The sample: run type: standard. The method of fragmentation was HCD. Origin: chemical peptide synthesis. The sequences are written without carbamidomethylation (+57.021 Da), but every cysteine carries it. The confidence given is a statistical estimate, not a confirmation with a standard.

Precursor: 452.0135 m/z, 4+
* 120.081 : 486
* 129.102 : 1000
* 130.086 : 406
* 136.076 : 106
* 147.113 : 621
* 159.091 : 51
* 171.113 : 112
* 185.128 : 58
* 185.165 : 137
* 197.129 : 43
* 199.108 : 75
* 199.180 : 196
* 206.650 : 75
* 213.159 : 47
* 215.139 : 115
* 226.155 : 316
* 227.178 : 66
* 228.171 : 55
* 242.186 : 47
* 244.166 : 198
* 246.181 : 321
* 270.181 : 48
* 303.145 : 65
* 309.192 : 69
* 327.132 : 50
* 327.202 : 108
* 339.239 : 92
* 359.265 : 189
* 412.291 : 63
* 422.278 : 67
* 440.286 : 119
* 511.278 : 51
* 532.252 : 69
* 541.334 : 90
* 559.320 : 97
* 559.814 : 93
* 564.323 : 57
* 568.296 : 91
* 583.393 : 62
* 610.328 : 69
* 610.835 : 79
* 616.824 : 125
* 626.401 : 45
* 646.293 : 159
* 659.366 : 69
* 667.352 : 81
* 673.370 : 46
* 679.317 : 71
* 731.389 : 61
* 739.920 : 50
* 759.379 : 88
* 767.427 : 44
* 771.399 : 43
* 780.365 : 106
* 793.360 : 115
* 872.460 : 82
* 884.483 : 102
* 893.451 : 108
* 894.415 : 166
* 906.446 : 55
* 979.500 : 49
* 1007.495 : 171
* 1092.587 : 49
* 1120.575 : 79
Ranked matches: {"TPKLTFYRPDNILVK": 0.99}
Monoisotopic mass: 1804.0247 Da
Mass error: +0.1 ppm
Explained intensity: 55%
Backbone bonds with an ion: 10 of 14
Observed mass: 1804.025 Da
Order not fixed by the main ion series: T1-P2, Y7-D10
Fragment matches: 120.081 Imm-F; 129.102 y1-18; 130.086 y1-17; 136.076 Imm-Y; 147.113 y1; 171.113 a2; 199.108 b2; 228.171 y2-18; 246.181 y2; 309.192 b3-18; 327.132 internal PDN; 327.202 b3; 339.239 internal PKL; 359.265 y3; 412.291 a4; 422.278 b4-18; 440.286 b4; 532.252 internal YRPD; 541.334 b5; 559.320 y9^2; 610.328 b10^2; 610.835 b10^2 13C; 667.352 b11^2; 739.920 y12^2